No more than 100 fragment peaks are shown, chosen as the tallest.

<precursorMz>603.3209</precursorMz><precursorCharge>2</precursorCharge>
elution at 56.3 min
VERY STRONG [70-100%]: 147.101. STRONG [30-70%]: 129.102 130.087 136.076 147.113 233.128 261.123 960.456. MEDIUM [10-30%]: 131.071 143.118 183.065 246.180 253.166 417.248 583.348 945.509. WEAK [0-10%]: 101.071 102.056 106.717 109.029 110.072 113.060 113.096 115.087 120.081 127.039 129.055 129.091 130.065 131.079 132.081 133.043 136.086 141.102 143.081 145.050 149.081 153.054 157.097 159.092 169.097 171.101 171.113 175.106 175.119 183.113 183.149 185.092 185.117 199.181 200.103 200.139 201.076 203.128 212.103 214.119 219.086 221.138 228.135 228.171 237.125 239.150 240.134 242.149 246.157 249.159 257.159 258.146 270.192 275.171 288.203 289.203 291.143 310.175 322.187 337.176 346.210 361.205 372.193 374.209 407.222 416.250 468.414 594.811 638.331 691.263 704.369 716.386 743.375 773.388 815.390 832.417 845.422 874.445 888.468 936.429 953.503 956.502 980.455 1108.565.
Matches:
#1 LRPWYEDVK	95%
PTMs: none | Monoisotopic mass: 1204.6241 Da | Precursor error: +2.6 ppm | Share of listed intensity explained: 31% | Backbone bonds with an ion: 5 of 8 | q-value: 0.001 | Source protein: EF-hand domain-containing protein (CHLRE_16g652400v5, A0A2K3CSY2) | Taxon: Chlamydomonas reinhardtii | Order not shown by the fragments: L1-R2, P3-Y5
Assignments:
960.456: b7
147.113: y1
129.102: y1-H2O
136.076: Y immonium
130.087: y1-NH3
246.180: y2
253.166: b2-NH3
270.192: b2
228.171: y2-H2O
159.092: W immonium
102.056: E immonium
845.422: b6
361.205: y3
936.429: y7
716.386: b5
594.811: parent-NH3++

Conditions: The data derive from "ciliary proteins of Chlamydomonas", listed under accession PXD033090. The specimen is from Chlamydomonas reinhardtii. Conditions of this sample: strain: 21gr (CC-1690, mt+); genotype: wild type; material: cilia. Proteolysis was carried out with trypsin. Mass spectrometer: Q Exactive HF. Fragmentation method: HCD.